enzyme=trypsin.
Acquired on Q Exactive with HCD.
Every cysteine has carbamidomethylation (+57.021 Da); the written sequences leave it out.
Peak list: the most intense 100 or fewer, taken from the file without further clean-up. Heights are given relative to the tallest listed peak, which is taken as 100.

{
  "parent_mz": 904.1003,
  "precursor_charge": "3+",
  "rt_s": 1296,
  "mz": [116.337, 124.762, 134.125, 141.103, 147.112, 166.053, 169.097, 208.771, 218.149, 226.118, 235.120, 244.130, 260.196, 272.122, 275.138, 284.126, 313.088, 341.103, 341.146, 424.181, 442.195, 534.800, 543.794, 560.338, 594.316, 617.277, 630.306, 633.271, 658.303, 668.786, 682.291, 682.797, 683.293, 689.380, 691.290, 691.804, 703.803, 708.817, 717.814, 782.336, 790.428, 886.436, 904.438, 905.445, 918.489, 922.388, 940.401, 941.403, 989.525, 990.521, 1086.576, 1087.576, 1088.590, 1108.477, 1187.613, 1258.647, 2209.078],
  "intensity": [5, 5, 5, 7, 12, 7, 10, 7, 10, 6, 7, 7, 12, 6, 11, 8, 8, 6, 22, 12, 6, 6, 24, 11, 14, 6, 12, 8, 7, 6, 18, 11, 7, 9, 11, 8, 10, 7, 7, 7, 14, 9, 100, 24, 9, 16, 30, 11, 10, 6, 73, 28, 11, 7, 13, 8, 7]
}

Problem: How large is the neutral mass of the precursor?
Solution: 2709.279 Da [(m/z − 1.00728) × 3].

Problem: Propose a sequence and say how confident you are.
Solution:
* STTPHEESAPAGDTAATPAQTETLQAK | 99%

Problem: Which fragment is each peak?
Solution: 1086.576: y10, 940.401: b9, 1087.576: y10 isotope, 543.794: y10++, 341.146: int(PAGD), 682.291: b14-H2O++, 922.388: b9-H2O, 594.316: y11++, 790.428: y7, 1187.613: y11, 147.112: y1, 682.797: b14-H2O++ isotope, 941.403: b9 isotope, 691.290: b14++, 560.338: y5, 169.097: int(AP), 989.525: y9, 218.149: y2, 918.489: y8, 689.380: y6, 1258.647: y12, 1108.477: b11, 235.120: int(PH), 782.336: b7, 717.814: b15-H2O++, 683.293: b14-H2O++ 2nd isotope, 141.103: int(AP-CO), 244.130: int(TAA), 990.521: y9 isotope, 226.118: int(PAG), 442.195: int(PAGDT), 272.122: b3-H2O

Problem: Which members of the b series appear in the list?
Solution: b7, b9, b11 and b14.

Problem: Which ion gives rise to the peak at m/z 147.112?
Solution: The peak at m/z 147.112 belongs to y1, i.e. the last residue (K), charge 1+.

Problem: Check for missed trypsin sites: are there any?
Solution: Missed sites: 0.

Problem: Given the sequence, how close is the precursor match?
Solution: We calculate m/z 904.0983, so the error is +2.3 ppm.